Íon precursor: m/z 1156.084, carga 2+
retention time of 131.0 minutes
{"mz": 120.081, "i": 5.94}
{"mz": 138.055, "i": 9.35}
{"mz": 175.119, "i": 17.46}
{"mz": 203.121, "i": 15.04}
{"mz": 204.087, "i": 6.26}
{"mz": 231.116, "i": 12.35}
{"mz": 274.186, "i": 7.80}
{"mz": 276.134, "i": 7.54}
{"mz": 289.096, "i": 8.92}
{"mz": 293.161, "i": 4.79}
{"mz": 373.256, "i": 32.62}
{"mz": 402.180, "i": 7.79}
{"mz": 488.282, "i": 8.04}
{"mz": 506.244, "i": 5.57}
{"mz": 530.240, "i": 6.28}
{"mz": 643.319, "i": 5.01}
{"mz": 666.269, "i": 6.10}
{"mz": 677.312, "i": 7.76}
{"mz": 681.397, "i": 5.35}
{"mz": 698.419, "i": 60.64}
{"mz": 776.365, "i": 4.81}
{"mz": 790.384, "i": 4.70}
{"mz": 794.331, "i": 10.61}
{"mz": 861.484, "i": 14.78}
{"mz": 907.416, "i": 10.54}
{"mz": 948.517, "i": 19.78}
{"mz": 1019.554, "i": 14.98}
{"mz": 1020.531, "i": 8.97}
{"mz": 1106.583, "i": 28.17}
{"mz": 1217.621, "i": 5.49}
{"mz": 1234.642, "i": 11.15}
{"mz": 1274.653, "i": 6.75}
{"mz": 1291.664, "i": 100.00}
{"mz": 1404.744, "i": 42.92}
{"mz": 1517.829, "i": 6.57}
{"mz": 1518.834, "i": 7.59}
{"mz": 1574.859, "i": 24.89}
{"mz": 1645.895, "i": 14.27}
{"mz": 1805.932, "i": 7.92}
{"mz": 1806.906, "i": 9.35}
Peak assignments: 175.12 = y1 +R; 274.19 = y2 +V; 373.26 = y3 +V; 488.28 = y4 +D; 698.42 = y6 +PL; 861.48 = y7 +Y; 948.52 = y8 +S; 1019.55 = y9 +A; 1106.58 = y10 +S; 1234.64 = y11 +Q; 1291.66 = y12 +G; 1404.74 = y13 +I; 1517.83 = y14 +L; 1574.86 = y15 +G; 1645.90 = y16 +A; 1805.93 = y17 +C(cam); 231.12 = b2 +MV; 506.24 = b5 +FGA; 666.27 = b6 +C(cam); 794.33 = b8 +AG; 907.42 = b9 +L; 681.40 = y6-NH3; 1217.62 = y11-NH3; 203.12 = a2; 276.13 = internal FGA; 289.10 = internal GAC(cam); 402.18 = internal C(cam)AGL; 120.08 = imm F; 1518.83 = y14 isotope
Best hit: MVFGAC(cam)AGLIGQSASYPLDVVR
Confidence in the match: 0.99
Chemical formula: C102H163N27O30S2
Intensity explained: 88%
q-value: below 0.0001
Organism: Mus musculus
Neutral mass: 2310.153 Da
Order not fixed by the main ion series: M1-V2, F3-A5, P17-L18

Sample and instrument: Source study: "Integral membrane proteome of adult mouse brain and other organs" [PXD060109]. The sample analysed here came from Mus musculus. Recorded for this sample: genotype: wild type; material: heart; extract: integral membrane fraction (carbonate-extracted); time: adult. Protease: trypsin.